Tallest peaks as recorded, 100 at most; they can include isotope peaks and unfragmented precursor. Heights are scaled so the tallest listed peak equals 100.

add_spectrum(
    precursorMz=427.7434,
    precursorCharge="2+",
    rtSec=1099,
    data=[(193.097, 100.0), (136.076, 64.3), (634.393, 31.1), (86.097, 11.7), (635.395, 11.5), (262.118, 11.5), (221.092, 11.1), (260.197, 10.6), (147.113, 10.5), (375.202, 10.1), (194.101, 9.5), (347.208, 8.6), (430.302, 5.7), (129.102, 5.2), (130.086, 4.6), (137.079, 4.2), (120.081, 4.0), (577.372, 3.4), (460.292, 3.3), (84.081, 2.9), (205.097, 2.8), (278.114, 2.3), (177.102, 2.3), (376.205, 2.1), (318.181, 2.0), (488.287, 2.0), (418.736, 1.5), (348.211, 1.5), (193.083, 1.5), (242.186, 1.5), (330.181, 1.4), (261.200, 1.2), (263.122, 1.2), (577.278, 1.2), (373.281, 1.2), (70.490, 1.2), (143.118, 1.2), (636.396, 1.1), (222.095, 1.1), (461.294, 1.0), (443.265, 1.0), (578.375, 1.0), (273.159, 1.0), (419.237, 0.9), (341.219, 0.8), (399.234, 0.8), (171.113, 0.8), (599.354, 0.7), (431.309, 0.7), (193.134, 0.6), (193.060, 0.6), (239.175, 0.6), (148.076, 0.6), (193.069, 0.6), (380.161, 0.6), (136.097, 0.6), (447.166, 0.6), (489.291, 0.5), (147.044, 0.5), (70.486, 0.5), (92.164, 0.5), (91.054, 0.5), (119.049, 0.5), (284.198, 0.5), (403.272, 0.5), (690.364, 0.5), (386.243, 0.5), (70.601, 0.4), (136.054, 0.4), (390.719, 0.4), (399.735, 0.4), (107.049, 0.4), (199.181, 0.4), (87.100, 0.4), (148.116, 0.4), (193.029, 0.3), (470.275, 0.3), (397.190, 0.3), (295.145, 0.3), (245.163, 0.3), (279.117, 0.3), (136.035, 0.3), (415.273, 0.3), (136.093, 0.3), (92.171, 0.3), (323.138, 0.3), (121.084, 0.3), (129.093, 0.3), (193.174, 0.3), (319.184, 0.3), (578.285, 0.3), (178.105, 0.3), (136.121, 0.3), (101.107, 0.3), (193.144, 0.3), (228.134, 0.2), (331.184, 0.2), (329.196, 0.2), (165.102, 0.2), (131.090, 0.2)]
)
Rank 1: GYGFGLIK (confidence 0.99)
PTMs: none; Theoretical neutral mass: 853.4698 Da; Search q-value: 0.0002; Precursor neutral mass: 853.472 Da; Order not fixed by the main ion series: none
Assigned peaks:
- 84.081: imm K-NH3
- 86.097: imm L/I
- 87.100: imm L/I 13C
- 101.107: imm K
- 120.081: imm F
- 121.084: imm F 13C
- 129.102: y1-H2O
- 130.086: y1-NH3
- 131.090: y1-NH3 13C
- 136.076: imm Y
- 143.118: internal GL-CO
- 147.113: y1
- 148.116: y1 13C
- 171.113: internal GL
- 177.102: internal GF-CO
- 178.105: internal GF-CO 13C
- 193.097: a2
- 205.097: internal GF
- 221.092: b2
- 222.095: b2 13C
- 242.186: y2-H2O
- 260.197: y2
- 261.200: y2 13C
- 262.118: internal GFG
- 263.122: internal GFG 13C
- 278.114: b3
- 279.117: b3 13C
- 284.198: internal GLI
- 318.181: internal FGL
- 319.184: internal FGL 13C
- 373.281: y3
- 375.202: internal GFGL
- 376.205: internal GFGL 13C
- 390.719: y7-NH3²⁺
- 399.234: y7²⁺
- 399.735: y7²⁺ 13C
- 418.736: precursor-H2O²⁺
- 419.237: precursor-H2O²⁺ 13C
- 430.302: y4
- 431.309: y4 13C
- 577.278: b6-H2O
- 577.372: y5
- 578.285: b6-H2O 13C
- 578.375: y5 13C
- 634.393: y6
- 635.395: y6 13C
- 636.396: y6 13C2
- 690.364: b7-H2O

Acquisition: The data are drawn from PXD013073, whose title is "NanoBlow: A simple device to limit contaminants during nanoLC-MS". Sample source (organism): Mus musculus. Sample details: material: brain tryptic digest; dose: 500 ng peptide injected. Proteins were digested with trypsin. Spectra were recorded on Q Exactive using HCD fragmentation.